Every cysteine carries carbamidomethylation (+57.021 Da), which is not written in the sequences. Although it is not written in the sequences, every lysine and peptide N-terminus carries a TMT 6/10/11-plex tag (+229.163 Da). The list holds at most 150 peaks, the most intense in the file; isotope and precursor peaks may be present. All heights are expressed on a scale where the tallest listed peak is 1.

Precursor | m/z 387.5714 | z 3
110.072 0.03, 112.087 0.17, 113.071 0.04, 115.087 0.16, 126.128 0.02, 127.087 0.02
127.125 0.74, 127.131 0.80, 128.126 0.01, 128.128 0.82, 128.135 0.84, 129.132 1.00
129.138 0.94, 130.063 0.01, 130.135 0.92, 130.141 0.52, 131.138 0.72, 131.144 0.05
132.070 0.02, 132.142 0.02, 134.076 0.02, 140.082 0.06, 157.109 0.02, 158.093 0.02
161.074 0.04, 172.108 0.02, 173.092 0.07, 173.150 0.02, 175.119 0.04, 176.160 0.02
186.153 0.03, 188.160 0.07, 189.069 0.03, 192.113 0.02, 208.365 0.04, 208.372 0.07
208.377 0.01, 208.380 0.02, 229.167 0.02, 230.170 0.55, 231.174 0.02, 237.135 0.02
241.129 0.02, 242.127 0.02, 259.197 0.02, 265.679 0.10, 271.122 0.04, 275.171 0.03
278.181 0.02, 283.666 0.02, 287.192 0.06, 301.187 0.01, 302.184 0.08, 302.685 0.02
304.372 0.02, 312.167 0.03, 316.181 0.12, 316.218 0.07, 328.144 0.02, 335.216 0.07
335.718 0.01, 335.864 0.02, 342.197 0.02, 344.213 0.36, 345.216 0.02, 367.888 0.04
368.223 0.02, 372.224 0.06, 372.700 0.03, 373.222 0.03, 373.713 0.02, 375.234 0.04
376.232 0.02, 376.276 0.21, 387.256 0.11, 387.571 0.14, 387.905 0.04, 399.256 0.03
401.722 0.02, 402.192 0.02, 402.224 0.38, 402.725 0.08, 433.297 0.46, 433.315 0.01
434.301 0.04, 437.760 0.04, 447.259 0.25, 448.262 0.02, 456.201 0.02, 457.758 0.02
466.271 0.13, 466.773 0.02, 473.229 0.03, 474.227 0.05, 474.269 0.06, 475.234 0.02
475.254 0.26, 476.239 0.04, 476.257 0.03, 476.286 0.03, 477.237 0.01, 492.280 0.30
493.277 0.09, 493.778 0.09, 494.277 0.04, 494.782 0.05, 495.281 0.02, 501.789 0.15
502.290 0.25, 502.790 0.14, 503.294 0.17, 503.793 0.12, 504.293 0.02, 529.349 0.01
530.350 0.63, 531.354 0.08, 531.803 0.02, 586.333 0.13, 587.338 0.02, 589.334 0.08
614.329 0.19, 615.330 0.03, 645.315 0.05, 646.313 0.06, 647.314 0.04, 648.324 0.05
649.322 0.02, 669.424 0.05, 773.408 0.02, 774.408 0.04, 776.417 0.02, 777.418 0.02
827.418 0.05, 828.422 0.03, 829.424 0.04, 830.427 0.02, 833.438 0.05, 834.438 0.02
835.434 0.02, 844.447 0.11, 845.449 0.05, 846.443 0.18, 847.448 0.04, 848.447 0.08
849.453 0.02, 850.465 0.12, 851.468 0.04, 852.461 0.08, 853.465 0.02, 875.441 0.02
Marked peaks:
* 376.28 = y1
* 433.30 = y2
* 530.35 = y3
* 265.68 = y3^2+
* 437.76 = y6^2+
* 287.19 = b1
* 344.21 = b2
* 475.25 = b3
* 316.18 = b4^2+
* 669.42 = y4-NH3
* 335.22 = y4-NH3^2+
* 614.33 = b4-NH3
* 259.20 = a1
* 316.22 = a2
* 447.26 = a3
* 387.57 = prec^3+
* 112.09 = imm. R-NH3
* 230.17 = cleaved tag
* 126.13 = reporter
* 127.13 = reporter
* 127.13 = reporter
* 128.13 = reporter
* 128.13 = reporter
* 128.14 = reporter
* 129.13 = reporter
* 129.14 = reporter
* 130.14 = reporter
* 130.14 = reporter
* 131.14 = reporter
* 131.14 = reporter
* 132.14 = reporter isotope
* 231.17 = cleaved tag isotope
* 335.72 = y4-NH3^2+ isotope
* 345.22 = b2 isotope
* 387.91 = prec^3+ isotope
* 434.30 = y2 isotope
* 448.26 = a3 isotope
* 476.26 = b3 isotope
* 531.35 = y3 isotope
* 615.33 = b4-NH3 isotope
Match: GGMRPGK
Confidence: 99%
Modifications: only the fixed ones | Elemental formula: C44[13C]8H91N13[15N]2O12S | Error: +1.9 ppm | Share of listed intensity explained: 67% | Bonds covered: 6 of 6 | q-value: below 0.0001 | From protein: Galectin-related protein (LGALSL, Q3ZCW2) | Location: 46-52 | Species: Homo sapiens | Precursor neutral mass: 1159.692 Da | Stretches of unproven order: none

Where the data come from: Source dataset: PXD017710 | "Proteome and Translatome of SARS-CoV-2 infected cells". The origin of the sample is Homo sapiens. Sample details: run type: fraction series; material: cells; fraction: 7. The proteins had been digested by trypsin. Acquisition: HCD on Q Exactive HF.